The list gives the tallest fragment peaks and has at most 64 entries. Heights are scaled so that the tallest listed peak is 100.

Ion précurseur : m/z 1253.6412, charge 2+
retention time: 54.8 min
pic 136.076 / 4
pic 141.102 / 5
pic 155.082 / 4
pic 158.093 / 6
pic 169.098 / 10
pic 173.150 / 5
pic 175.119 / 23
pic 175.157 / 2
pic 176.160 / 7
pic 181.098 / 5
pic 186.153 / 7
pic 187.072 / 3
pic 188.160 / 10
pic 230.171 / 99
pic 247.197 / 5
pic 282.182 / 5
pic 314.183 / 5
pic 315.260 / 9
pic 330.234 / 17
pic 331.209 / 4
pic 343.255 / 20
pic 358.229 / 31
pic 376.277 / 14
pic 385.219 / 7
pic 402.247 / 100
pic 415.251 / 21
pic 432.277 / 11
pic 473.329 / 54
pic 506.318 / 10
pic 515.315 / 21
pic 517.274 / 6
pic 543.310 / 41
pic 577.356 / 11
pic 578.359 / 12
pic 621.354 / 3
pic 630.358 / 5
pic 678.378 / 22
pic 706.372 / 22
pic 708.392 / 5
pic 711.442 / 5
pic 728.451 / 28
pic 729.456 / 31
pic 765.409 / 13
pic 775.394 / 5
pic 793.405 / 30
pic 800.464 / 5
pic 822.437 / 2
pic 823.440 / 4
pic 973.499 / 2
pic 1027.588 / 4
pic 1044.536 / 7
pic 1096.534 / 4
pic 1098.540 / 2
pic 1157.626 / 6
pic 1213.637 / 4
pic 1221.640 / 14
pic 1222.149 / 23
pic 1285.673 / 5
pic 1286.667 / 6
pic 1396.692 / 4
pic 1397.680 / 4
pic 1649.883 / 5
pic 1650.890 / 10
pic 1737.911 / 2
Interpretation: [+229.1629]-QGQYSPM[+15.9949]AIEEQVAVIDAGVR
Estimated confidence: favoured, 70%
Peaks accounted for: 175.119 -> y1, 331.209 -> y3, 402.247 -> y4, 517.274 -> y5, 630.358 -> y6, 800.464 -> y8, 1027.588 -> y10, 1285.673 -> y12, 358.229 -> b1, 415.251 -> b2, 543.310 -> b3, 706.372 -> b4, 793.405 -> b5, 158.093 -> y1-NH3, 314.183 -> y3-NH3, 385.219 -> y4-NH3, 1649.883 -> y16-CH4SO, 973.499 -> y18-H2O²⁺, 775.394 -> b5-H2O, 1044.536 -> b8-CH4SO, 1286.667 -> b10-CH4SO, 330.234 -> a1, 515.315 -> a3, 678.378 -> a4, 765.409 -> a5, 1221.640 -> prec-CH4SO²⁺, 187.072 -> internal DA, 136.076 -> Imm-Y, 230.171 -> whole tag, 1222.149 -> prec-CH4SO²⁺+i, 1650.890 -> y16-CH4SO+i

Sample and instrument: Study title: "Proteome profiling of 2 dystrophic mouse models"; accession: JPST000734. The sample analysed here came from Mus musculus. The sample: strain: C57BL/6 background; material: tibialis anterior muscle; health: mixed: healthy and Duchenne muscular dystrophy models; time: 16 weeks of age; multiplexed genotypes: wild type, mdx, mdx52 (3 mice each); fraction: IEF fraction 54. Digestion protease: trypsin. Instrument: Q Exactive (fragmentation by HCD).